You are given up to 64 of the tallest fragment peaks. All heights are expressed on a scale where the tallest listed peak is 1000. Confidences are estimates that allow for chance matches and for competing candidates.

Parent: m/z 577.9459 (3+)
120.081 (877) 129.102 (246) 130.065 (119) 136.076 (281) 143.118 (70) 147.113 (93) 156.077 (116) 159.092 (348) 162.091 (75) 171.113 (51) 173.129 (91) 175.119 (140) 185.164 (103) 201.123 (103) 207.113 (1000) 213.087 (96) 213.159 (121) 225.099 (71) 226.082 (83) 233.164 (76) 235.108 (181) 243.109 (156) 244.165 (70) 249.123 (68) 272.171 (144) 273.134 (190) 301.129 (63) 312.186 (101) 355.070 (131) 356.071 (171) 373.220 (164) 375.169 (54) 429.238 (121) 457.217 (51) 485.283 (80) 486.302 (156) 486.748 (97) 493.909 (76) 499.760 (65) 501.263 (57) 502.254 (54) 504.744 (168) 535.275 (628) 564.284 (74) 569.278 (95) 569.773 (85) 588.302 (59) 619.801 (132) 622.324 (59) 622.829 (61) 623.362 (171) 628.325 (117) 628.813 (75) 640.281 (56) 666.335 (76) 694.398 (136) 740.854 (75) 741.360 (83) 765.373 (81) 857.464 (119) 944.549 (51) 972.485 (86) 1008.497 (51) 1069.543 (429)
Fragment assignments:
- y1, 175.119
- y2, 272.171
- y3, 373.220
- y4, 486.302
- y5, 623.362
- y5²⁺, 312.186
- y6, 694.398
- y7, 857.464
- y7²⁺, 429.238
- y8, 972.485
- y8²⁺, 486.748
- y9, 1069.543
- y9²⁺, 535.275
- b2, 235.108
- y10-NH3²⁺, 619.801
- y12-NH3²⁺, 740.854
- a2, 207.113
- PD internal, 213.087
- QN internal, 243.109
- NW-CO internal, 273.134
- NW internal, 301.129
- Imm-F, 120.081
- Imm-Y, 136.076
- Imm-W, 159.092
- y12-NH3²⁺ isotope, 741.360
Possible identities:
1. SFQNWPDYAHLTPR	99%
Modifications: none
Calculated mass: 1730.8165 Da
Bonds covered: 10 of 13
Protein: E3 ubiquitin-protein ligase XIAP (XIAP, P98170)
Location: 169-182
Order taken from the database: S1-F2, Q3-W5

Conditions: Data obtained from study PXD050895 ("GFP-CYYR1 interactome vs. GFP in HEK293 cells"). Sample: Homo sapiens. Conditions of this sample: strain: HEK293; material: cell lysate; extract: GFP-Trap affinity pull-down. Protease: trypsin. Instrument: Q Exactive HF-X; fragmentation: HCD.